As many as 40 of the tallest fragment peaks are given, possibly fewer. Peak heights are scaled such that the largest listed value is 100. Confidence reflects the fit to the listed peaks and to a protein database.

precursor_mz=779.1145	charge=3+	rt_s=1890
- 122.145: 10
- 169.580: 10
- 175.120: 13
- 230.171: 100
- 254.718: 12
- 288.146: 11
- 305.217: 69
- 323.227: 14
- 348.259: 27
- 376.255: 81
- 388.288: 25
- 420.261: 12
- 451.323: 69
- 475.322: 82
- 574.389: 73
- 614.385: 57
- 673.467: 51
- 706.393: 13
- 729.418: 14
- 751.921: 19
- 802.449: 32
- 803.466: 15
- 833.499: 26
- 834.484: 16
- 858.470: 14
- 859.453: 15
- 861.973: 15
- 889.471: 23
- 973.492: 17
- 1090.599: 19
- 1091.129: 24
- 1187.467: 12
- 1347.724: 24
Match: (+304.21)-AVVVC(+57.02)PK(+304.21)DEDYK(+304.21)
Reliability: 99%
Mods: a TMTpro tag on the N-terminus, carbamidomethylation on C5, a TMTpro tag on K7 and a TMTpro tag on K12
Intensity explained: 61%
Backbone bonds with an ion: 10 of 11
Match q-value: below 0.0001
Protein match: Heterogeneous nuclear ribonucleoprotein U (Hnrnpu, Q8VEK3)
Species: Mus musculus
Neutral mass: 2334.322 Da
Fragment matches:
b2+: 475.322
b1+: 376.255
b3+: 574.389
y1+: 451.323
intact tag: 305.217
y2+: 614.385
b4+: 673.467
a1+: 348.259
b5+: 833.499
int PK(+304.21)DED: 889.471
y7++: 751.921
y5+: 973.492
y4+: 858.470
y3+: 729.418

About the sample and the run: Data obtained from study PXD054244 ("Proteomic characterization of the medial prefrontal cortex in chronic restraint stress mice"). organism=Mus musculus. Sample details: material: medial prefrontal cortex. Protease for the digest: trypsin. Instrument = Orbitrap Fusion Lumos.